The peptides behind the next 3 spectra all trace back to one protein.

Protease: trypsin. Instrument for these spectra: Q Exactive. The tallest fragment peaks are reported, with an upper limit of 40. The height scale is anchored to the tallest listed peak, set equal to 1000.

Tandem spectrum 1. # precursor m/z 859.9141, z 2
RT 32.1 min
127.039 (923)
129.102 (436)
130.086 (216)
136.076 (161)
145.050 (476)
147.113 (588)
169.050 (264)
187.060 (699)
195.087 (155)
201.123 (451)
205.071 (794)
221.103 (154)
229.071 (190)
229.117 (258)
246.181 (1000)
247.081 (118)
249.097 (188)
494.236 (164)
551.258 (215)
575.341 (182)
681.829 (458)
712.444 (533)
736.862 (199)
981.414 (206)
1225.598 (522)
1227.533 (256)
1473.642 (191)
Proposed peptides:
1. DLQHGVDESYTLDVK 99%
Ions assigned: y1-H2O = 129.102 | y1-NH3 = 130.086 | immonium Y = 136.076 | y1 = 147.113 | internal-HG = 195.087 | a2 = 201.123 | b2 = 229.117 | y2 = 246.181 | b4 = 494.236 | b5 = 551.258 | y5 = 575.341 | y12^2 = 681.829 | y13-H2O^2 = 736.862 | y11 = 1225.598 | b11-H2O = 1227.533 | b13 = 1473.642

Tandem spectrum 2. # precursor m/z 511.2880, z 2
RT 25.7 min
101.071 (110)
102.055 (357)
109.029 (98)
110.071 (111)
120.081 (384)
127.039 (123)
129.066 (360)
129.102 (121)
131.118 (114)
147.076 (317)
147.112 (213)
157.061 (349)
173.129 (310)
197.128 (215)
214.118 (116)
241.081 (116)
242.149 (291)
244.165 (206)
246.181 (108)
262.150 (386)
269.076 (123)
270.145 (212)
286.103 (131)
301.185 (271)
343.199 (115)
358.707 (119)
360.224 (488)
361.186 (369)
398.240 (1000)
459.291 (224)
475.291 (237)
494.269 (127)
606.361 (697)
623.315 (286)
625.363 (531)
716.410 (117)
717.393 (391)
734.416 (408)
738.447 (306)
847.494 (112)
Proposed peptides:
1. SSLQFVNVK 99%
Ions assigned: immonium Q = 101.071 | immonium F = 120.081 | y1-H2O = 129.102 | a2 = 147.076 | y1 = 147.112 | b2-H2O = 157.061 | y2 = 246.181 | b3-H2O = 270.145 | y3-NH3 = 343.199 | y3 = 360.224 | internal-FVN = 361.186 | y4 = 459.291 | y5 = 606.361 | y6-NH3 = 717.393 | y6 = 734.416 | y7 = 847.494

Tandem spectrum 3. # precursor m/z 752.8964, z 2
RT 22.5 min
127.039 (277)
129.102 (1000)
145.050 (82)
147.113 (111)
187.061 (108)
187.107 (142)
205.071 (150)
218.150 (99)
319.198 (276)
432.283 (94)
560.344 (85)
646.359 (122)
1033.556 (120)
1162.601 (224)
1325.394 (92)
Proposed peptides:
1. DVKEGSDTIQITAK 99%
Ions assigned: y1-H2O = 129.102 | y1 = 147.113 | a2 = 187.107 | y2 = 218.150 | y3 = 319.198 | y4 = 432.283 | y5 = 560.344 | y10 = 1033.556 | y11 = 1162.601

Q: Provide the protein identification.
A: Beta-hexosaminidase (AFUA_8G05020, Q4WCB5, Aspergillus fumigatus).

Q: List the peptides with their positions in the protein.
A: SSLQFVNVK (104-112), DLQHGVDESYTLDVK (119-133), DVKEGSDTIQITAK (131-144).

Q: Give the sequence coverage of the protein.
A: Together they cover 35 out of 600 residues (6%).